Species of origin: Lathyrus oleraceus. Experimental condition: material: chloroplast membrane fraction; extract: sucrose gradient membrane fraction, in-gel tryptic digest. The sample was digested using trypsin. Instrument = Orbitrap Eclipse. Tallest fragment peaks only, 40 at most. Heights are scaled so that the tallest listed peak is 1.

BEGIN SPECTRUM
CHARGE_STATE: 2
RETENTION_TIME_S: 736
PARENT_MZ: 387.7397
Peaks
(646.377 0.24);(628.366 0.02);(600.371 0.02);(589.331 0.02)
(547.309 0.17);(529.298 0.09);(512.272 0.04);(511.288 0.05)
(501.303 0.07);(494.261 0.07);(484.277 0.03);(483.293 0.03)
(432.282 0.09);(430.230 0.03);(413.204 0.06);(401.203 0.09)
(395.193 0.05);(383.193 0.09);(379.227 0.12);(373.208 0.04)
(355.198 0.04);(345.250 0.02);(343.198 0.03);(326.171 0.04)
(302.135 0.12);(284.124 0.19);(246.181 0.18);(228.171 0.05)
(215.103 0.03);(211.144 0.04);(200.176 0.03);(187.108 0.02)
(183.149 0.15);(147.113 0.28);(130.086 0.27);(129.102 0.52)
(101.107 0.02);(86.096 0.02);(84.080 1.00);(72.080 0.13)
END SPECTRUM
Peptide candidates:
#1 KVDSVVK 99%
Modifications: none
Elemental formula: C34H63N9O11
Calculated mass: 773.4647 Da
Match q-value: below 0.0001
Source protein: Small ribosomal subunit protein bS20c (KIW84_044232, A0A9D5AVR1)
Residues: 67-73
Peak annotations:
* 84.080 = imm. K-NH3
* 129.102 = y1-H2O
* 147.113 = y1
* 130.086 = y1-NH3
* 646.377 = y6
* 284.124 = internal VDS-H2O
* 246.181 = y2
* 547.309 = y5
* 72.080 = imm. V
* 379.227 = precursor-NH3++
* 302.135 = internal VDS
* 401.203 = internal VDSV
* 432.282 = y4
* 529.298 = b5
* 501.303 = a5
* 413.204 = b4-NH3
* 511.288 = b5-H2O
* 228.171 = b2
* 326.171 = b3-NH3
* 512.272 = b5-NH3
* 211.144 = b2-NH3
* 343.198 = b3
* 430.230 = b4
* 200.176 = a2
* 215.103 = internal VD
* 600.371 = a6
* 628.366 = b6
* 345.250 = y3
* 187.108 = internal SV
* 101.107 = a1